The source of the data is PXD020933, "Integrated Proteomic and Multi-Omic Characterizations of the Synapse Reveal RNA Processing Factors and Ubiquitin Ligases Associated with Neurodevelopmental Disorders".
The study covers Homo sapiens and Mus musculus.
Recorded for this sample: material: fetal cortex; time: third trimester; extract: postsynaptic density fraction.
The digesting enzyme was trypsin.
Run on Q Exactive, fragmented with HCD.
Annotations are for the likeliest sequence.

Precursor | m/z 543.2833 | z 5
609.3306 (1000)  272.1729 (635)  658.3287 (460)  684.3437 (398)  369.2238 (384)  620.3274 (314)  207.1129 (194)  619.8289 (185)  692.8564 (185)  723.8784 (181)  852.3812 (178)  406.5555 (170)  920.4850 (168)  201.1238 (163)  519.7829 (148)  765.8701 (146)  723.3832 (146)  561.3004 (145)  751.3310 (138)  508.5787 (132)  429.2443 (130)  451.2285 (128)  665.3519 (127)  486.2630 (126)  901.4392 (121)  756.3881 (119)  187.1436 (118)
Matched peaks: 429.2443 (y4), 920.4850 (y8), 609.3306 (y11++), 406.5555 (y11+++), 519.7829 (b10++), 619.8289 (b12++), 684.3437 (b13++)
Proposed peptides:
  SSEKKPLPGNAEEQPSLYEKAPQGK: 90%
PTMs: none
Mass error: +1.3 ppm
Intensity explained: 35%
Species: Homo sapiens
Observed mass: 2711.380 Da
Stretches of unproven order: S1-N10, A11-E12, P15-L17, Y18-A21, P22-K25